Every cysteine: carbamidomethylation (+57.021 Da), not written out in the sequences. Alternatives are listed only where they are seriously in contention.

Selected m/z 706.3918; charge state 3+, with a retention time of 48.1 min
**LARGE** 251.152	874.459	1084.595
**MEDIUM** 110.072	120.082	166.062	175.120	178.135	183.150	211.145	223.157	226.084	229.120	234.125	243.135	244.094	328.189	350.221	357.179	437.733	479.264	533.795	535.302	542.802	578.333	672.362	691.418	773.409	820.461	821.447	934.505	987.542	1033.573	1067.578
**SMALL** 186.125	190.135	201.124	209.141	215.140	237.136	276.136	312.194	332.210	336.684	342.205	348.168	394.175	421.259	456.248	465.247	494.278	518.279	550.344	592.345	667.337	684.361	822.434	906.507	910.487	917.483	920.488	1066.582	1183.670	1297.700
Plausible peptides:
1. LHVEVLENVPLTTHNFVR [secure]
Modified residues: none; Chemical formula: C96H153N27O27; Calculated mass: 2116.1429 Da; Error: +5.0 ppm; Matched intensity: 87%; From protein: Serine/threonine-protein kinase B-raf (BRAF, P15056); Organism: Homo sapiens; Neutral mass: 2116.154 Da
Peaks accounted for: 1084.595: y9, 251.152: b2, 874.459: y7, 350.221: b3, 578.333: b5, 934.505: b8, 110.072: immonium H, 773.409: y6, 542.802: y9^2, 691.418: b6, 672.362: y5, 820.461: b7, 535.302: y4, 183.150: int PL-CO, 479.264: b4, 987.542: y8, 229.120: int VE, 223.157: a2, 175.120: y1, 226.084: int EN-H2O, 211.145: int PL, 1067.578: y9-NH3, 1033.573: b9, 357.179: int LEN, 533.795: y9-H2O^2, 328.189: int VEV, 244.094: int EN, 243.135: int LE, 120.082: immonium F, 437.733: y7^2, 1066.582: y9-H2O, 237.136: int HV, 465.247: int HVEV, 201.124: int VE-CO, 421.259: y3, 336.684: y5^2, 1183.670: y10, 1297.700: y11, 332.210: b3-H2O, 456.248: int VLEN, 215.140: int LT, 342.205: int EVL, 518.279: y4-NH3, 917.483: b8-NH3, 312.194: int PLT, 209.141: int HV-CO, 494.278: y8^2, 906.507: a8

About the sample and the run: The sample was sourced from Homo sapiens. Fragmented using HCD.